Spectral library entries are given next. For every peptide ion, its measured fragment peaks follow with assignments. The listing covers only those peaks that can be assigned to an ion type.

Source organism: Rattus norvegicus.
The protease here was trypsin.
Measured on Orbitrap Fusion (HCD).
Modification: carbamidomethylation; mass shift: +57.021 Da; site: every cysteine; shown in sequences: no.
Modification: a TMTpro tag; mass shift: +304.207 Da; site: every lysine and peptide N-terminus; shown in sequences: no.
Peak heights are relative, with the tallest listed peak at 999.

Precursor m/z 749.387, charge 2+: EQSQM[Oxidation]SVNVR
(158.093,21) [y1-NH3+]  (175.119,91) [y1+]  (257.161,21) [y2-NH3+]  (274.188,32) [y2+]  (305.215,22) [tag ion]  (371.204,29) [y3-NH3+]
(388.231,18) [y3+]  (406.263,22) [a1+]  (434.258,87) [b1+]  (487.299,48) [y4+]  (562.316,41) [b2+]  (574.331,48) [y5+]
(649.348,41) [b3+]  (657.368,21) [y6-CH4SO+]  (717.387,999) [precursor-CH4SO++]  (777.406,68) [b4+]  (785.427,25) [y7-CH4SO+]  (860.443,25) [b5-CH4SO+]
(872.458,36) [y8-CH4SO+]  (947.476,22) [b6-CH4SO+]  (1000.517,70) [y9-CH4SO+]  (1046.541,20) [b7-CH4SO+]  (1064.511,19) [y9+]  (1160.589,21) [b8-CH4SO+]
Reliability: 0.99

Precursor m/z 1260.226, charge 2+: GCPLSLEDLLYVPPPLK
(305.215,58) [tag ion]  (358.161,43) [internal LED]  (362.236,82) [b1+]  (445.192,52) [internal SLED]  (451.320,388) [y1+]  (494.272,63) [a2+]
(522.266,250) [b2+]  (661.456,472) [y3+]  (704.409,79) [a4+]  (732.403,176) [b4+]  (758.509,579) [y4+]  (791.436,49) [a5+]
(819.435,158) [b5+]  (855.562,999) [y5+]  (932.517,56) [b6+]  (933.521,58) [b6+ 13C]  (1176.588,212) [b8+]  (1177.590,242) [b8+ 13C]
(1289.670,57) [b9+]  (1402.756,43) [b10+]  (1565.817,47) [b11+]
Reliability: 0.99

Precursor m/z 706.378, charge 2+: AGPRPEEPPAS
(169.097,66) [internal PA]  (199.107,58) [internal PE-CO]  (227.102,105) [internal PE]  (266.150,80) [internal PPA]  (274.139,345) [y3+]  (305.214,128) [tag ion]
(348.256,81) [a1+]  (356.145,114) [internal PEE]  (371.192,999) [y4+]  (376.251,236) [b1+]  (433.273,173) [b2+]  (456.764,187) [b6++]
(521.286,448) [b7++]  (569.812,643) [b8++]  (618.339,147) [b9++]  (653.857,148) [b10++]  (669.400,244) [b4-NH3+]  (686.427,57) [b4+]
(697.372,77) [precursor-H2O++]  (884.529,50) [a6+]  (895.495,70) [b6-NH3+]  (912.523,89) [b6+]  (1013.569,220) [a7+]  (1024.537,150) [b7-NH3+]
(1036.504,110) [y10+]  (1041.566,209) [b7+]
Reliability: 0.99